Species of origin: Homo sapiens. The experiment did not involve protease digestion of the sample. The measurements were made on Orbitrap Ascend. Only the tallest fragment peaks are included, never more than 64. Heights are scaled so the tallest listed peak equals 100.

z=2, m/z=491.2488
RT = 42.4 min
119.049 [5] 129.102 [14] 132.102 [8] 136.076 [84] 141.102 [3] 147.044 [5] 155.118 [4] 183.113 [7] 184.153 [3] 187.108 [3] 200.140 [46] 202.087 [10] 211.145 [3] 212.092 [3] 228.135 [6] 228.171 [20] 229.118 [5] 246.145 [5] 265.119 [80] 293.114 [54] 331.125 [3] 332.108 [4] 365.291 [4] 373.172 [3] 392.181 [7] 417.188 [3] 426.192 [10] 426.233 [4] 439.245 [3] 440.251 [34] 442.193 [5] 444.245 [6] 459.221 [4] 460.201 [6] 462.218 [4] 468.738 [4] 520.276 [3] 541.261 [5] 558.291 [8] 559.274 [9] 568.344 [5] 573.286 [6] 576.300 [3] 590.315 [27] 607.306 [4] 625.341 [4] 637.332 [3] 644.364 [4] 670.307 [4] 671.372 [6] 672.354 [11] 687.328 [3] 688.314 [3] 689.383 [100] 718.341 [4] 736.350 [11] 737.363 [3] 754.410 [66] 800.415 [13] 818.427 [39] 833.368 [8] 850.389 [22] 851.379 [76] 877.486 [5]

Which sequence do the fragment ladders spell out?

For the precursor at m/z 491.2488 in charge state 2+, the neutral mass is 980.483 Da.

y ladder as read from the C-terminus, with water plus a proton (19.018) as the base:
y1 132.102: +113.084 = L/I
y2 246.145: +114.043 = N
y4 462.218: +216.073 = a gap that may be D + T, or E + S (this step gives no order)
y5 590.315: +128.097 = K
y6 689.383: +99.068 = V
y7 818.427: +129.044 = E
Between the last y ion and the whole peptide (MH+): 163.06 = Y

b ladder, read from the N-terminal end, beginning with a proton (1.007):
b2 293.114: +292.107 = a gap that may be E + Y (this step gives no order)
b3 392.181: +99.067 = V
b4 520.276: +128.095 = K
b5 607.306: +87.030 = S
b6 736.350: +129.044 = E
b7 850.389: +114.039 = N
How far from the last b ion to MH+ minus water? 113.09 = L/I

Spectrum assigned to YEVKSENL (calc. 980.481 Da). Caveat: nothing in these steps tells L from I.

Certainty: very high, 99%
Assigned peaks:
y1	132.102
imm Y	136.076
y2-H2O	228.135
int VK	228.171
y2-NH3	229.118
y2	246.145
a2	265.119
b2	293.114
int SEN	331.125
b3	392.181
b7-NH3^2	417.188
int EVKS	444.245
int KSEN	459.221
y4	462.218
b4	520.276
y5-NH3	573.286
y5	590.315
b5	607.306
y6-H2O	671.372
y6-NH3	672.354
y6	689.383
b6-H2O	718.341
b6	736.350
y7-H2O	800.415
y7	818.427
b7-NH3	833.368
b7	850.389